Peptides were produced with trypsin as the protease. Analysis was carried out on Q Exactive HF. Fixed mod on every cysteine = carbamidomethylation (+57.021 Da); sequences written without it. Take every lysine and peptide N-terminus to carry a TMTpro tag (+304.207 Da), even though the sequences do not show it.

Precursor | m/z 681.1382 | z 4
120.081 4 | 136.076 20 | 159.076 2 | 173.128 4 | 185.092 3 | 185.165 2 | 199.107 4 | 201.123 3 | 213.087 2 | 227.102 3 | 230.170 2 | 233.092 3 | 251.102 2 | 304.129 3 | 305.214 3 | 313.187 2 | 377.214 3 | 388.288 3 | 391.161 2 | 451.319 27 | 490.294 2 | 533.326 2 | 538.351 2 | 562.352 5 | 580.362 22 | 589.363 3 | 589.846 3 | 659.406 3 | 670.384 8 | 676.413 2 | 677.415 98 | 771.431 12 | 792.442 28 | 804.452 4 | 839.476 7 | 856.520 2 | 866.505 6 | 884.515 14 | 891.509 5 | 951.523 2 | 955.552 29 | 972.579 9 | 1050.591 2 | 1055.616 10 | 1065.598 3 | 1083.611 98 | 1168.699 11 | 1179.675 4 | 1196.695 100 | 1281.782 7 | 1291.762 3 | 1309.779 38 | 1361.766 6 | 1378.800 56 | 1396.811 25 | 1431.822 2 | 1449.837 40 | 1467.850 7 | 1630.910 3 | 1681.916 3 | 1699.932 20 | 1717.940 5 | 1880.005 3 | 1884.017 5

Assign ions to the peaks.
b8 (1196.695), b7 (1083.611), y3 (677.415), b10-18 (1378.800), b11-18 (1449.837), b9 (1309.779), b6 (955.552), y4 (792.442), y1 (451.319), b10 (1396.811), y2 (580.362), immonium Y (136.076), b13-18 (1699.932), b5 (884.515), b4 (771.431), a8 (1168.699), a7 (1055.616), b3 (670.384), a9 (1281.782), b11 (1467.850), b5-18 (866.505), y2-18 (562.352), b13 (1717.940), y5 (891.509), int. IS-28 (173.128), int. PE-28 (199.107), b8-17 (1179.675), b12 (1630.910), y3-18 (659.406), int. YS-18 (233.092), b7-18 (1065.598), int. PE (227.102), whole tag (305.214), int. IS (201.123), int. DP-28 (185.092), b8-18^2+ (589.846), b9-18 (1291.762), b4-18^2+ (377.214), a5 (856.520), int. DP (213.087), int. YS (251.102), b2 (533.326), int. LAQ (313.187), int. SA (159.076)

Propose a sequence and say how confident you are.
1. DIHTLAQLISAYSLVDPEK (99%)

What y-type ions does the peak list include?
y1, y2, y3, y4 and y5.

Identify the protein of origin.
Signal recognition particle subunit SRP72 (rCG_57035, A6JCW4), residues 499 to 517; the same sequence is also encoded elsewhere (other genes: 2).